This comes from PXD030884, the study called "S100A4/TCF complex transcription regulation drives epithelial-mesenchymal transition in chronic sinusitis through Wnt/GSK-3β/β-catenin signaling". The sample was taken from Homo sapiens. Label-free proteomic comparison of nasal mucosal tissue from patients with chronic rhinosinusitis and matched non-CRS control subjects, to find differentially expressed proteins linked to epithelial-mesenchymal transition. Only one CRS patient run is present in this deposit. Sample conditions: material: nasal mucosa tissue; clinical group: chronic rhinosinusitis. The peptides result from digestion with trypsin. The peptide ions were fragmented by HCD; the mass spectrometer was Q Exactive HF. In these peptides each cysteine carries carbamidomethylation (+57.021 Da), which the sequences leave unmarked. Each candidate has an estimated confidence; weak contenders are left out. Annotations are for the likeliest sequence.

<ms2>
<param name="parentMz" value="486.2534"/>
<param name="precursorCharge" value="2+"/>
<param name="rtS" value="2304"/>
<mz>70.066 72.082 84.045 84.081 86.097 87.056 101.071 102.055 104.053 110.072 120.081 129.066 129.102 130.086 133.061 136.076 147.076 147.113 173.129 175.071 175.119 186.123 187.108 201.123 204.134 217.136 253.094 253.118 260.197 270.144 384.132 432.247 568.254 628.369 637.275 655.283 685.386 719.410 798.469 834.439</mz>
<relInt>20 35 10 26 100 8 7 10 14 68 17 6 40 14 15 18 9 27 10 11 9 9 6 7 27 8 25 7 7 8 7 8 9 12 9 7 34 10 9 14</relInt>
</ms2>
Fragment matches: 84.081 imm. K-NH3, 86.097 imm. L/I, 104.053 imm. M, 110.072 imm. H, 129.102 y1-H2O, 130.086 y1-NH3, 147.113 y1, 173.129 int. SL-CO, 186.123 y2-H2O, 187.108 y2-NH3, 201.123 int. SL, 204.134 y2, 253.094 b2, 384.132 b3, 568.254 b5, 637.275 b6-H2O, 655.283 b6, 719.410 y7, 834.439 y8
Potential peptides:
1. HDMLASLGK	99%
Error: +1.7 ppm | Explained intensity: 62% | Bond coverage: 7 of 8 | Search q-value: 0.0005 | Termini: one end was not made by the enzyme | Stretches of unproven order: L4-A5